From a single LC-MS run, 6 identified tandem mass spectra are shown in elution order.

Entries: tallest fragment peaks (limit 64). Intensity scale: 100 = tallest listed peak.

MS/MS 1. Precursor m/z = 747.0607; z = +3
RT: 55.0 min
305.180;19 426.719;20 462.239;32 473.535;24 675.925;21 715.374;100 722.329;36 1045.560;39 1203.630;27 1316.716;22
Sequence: RSEGVSVHAIGTPLITNSDGTK, 0.90
Monoisotopic mass: 2238.1604 Da
Residues whose order the peaks leave open: R1-V7, G11-T12, P13-I15, T16-D19, G20-K22
Annotated peaks: 305.180: y3, 722.329: y7, 1045.560: y10, 1203.630: y12, 1316.716: y13, 715.374: b7, 426.719: b8++, 462.239: b9++

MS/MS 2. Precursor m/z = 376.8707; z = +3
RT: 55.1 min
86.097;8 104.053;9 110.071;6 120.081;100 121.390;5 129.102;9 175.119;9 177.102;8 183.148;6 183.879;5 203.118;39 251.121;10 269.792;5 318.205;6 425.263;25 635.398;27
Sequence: FMTNPIHIR, 0.90
Monoisotopic mass: 1127.5910 Da
Residues whose order the peaks leave open: F1-N4, P5-I6, H7-I8
Annotated peaks: 175.119: y1, 425.263: y3, 635.398: y5, 318.205: y5++, 251.121: a2, 86.097: L/I immonium, 104.053: M immonium, 110.071: H immonium, 120.081: F immonium

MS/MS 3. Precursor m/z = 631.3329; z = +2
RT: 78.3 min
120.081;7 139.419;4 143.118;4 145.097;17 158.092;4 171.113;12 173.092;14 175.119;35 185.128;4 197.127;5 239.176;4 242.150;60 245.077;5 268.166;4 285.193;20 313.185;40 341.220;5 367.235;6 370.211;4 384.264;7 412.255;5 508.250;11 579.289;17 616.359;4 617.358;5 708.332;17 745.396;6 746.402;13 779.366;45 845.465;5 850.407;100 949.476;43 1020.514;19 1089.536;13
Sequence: AGLAVAAEAFADR, 0.99
Monoisotopic mass: 1260.6463 Da
Residues whose order the peaks leave open: A1-L3, F10-D12
Annotated peaks: 175.119: y1, 508.250: y4, 579.289: y5, 708.332: y6, 779.366: y7, 850.407: y8, 949.476: y9, 1020.514: y10, 242.150: b3, 313.185: b4, 412.255: b5, 158.092: y1-NH3, 285.193: a4, 143.118: int. GL-CO, 171.113: int. GL, 185.128: int. LA, 341.220: int. GLAV, 120.081: F immonium

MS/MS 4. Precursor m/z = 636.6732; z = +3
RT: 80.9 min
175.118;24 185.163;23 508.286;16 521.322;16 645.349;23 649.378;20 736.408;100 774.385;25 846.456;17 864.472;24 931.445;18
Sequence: ESMKGVLADIQSGAFAKR, 0.90
Monoisotopic mass: 1906.9935 Da
Residues whose order the peaks leave open: E1-S2, M3-D9, G13-A14, F15-K17
Annotated peaks: 175.118: y1, 521.322: y4, 649.378: y6, 736.408: y7, 864.472: y8, 846.456: y16++, 931.445: b9

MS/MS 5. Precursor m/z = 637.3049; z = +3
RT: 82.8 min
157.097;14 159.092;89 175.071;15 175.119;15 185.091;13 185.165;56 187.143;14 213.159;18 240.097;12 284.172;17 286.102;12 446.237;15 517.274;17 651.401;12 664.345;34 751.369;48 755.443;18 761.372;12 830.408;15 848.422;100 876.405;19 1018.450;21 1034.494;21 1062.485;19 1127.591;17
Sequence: DSTSLRDTWPSFAEAAR, 0.90
Monoisotopic mass: 1908.8966 Da
Residues whose order the peaks leave open: D1-T8, E14-A16
Annotated peaks: 175.119: y1, 446.237: y4, 517.274: y5, 664.345: y6, 751.369: y7, 848.422: y8, 1034.494: y9, 876.405: b8, 1062.485: b9, 830.408: y8-H2O, 286.102: b3-H2O, 175.071: a2, 157.097: int. PS-CO, 185.091: int. PS, 159.092: W immonium

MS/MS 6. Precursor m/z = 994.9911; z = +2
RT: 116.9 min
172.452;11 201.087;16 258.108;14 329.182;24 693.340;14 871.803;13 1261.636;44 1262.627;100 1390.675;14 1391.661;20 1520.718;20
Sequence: AEGVLEEPTAWLFGNEAR, 0.90
Monoisotopic mass: 1987.9640 Da
Residues whose order the peaks leave open: A1-E2, V4-E6, P8-R18
Annotated peaks: 1261.636: y11, 1390.675: y12, 201.087: b2, 258.108: b3

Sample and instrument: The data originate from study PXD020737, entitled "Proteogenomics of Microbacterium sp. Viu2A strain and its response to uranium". Taxon: Microbacterium sp. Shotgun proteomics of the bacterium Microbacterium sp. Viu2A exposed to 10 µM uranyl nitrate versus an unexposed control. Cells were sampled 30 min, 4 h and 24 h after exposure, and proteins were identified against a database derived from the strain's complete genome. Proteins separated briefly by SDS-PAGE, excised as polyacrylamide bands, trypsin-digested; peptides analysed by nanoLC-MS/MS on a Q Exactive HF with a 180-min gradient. Sample details: strain: Viu2A. The protein sample was treated with trypsin for digestion. Analysis was carried out on Q Exactive HF.